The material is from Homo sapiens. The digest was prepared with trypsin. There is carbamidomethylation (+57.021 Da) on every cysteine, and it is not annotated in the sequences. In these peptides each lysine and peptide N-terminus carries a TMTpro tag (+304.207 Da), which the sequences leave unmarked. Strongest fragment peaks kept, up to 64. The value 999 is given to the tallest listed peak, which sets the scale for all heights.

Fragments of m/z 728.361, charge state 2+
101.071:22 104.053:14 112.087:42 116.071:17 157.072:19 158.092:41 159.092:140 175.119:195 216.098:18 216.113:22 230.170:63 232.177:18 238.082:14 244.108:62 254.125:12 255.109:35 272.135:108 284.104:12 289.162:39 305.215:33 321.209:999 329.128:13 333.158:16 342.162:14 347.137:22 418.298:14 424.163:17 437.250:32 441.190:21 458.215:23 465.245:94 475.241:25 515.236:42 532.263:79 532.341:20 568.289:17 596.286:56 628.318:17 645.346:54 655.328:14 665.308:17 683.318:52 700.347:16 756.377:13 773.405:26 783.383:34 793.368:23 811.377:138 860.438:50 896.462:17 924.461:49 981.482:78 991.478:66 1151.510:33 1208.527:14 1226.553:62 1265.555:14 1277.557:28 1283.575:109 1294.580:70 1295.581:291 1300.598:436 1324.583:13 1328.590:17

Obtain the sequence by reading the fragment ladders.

With m/z 728.361 and charge 2+, the precursor has a neutral mass of 1454.707 Da.

y ions in order from the C-terminus, measured from water plus a proton (19.018):
y1 175.119: +156.101 = R
y2 289.162: +114.043 = N
y3 475.241: +186.079 = W
y4 532.263: +57.022 = G
y5 645.346: +113.083 = L/I
y6 773.405: +128.059 = Q
y7 860.438: +87.033 = S
y8 991.478: +131.040 = M
Delta mass, final y ion to intact peptide (MH+): 464.24 = C(+57.02) with the terminal +304.21

The b-ion series, read from the N-terminus, with a start of 1.007 (one proton):
b1 465.245: +464.238 = C(+57.02) with the terminal +304.21
b2 596.286: +131.041 = M
b3 683.318: +87.032 = S
b4 811.377: +128.059 = Q
b5 924.461: +113.084 = L/I
b6 981.482: +57.021 = G
From the end of the b ladder to the whole peptide (MH+, less water): 456.22 = an open gap

The peptide assignment is CMSQIGWNR, for which the calculated mass is 1454.708 Da. These steps cannot tell L from I.

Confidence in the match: 0.99
Identified fragments: immonium Q (101.07), immonium M (104.05), immonium R-NH3 (112.09), y1-NH3 (158.09), immonium W (159.09), y1 (175.12), y2-NH3 (272.14), y2 (289.16), tag ion (305.22), internal MSQ-H2O (329.13), internal MSQ (347.14), a1 (437.25), y3-NH3 (458.22), b1 (465.25), y3 (475.24), y4-NH3 (515.24), y4 (532.26), a2 (568.29), b2 (596.29), y5-NH3 (628.32), y5 (645.35), a3 (655.33), b3-H2O (665.31), b3 (683.32), y6-NH3 (756.38), y6 (773.41), a4 (783.38), b4-H2O (793.37), b4 (811.38), y7 (860.44), a5 (896.46), b5 (924.46), b6 (981.48), y8 (991.48)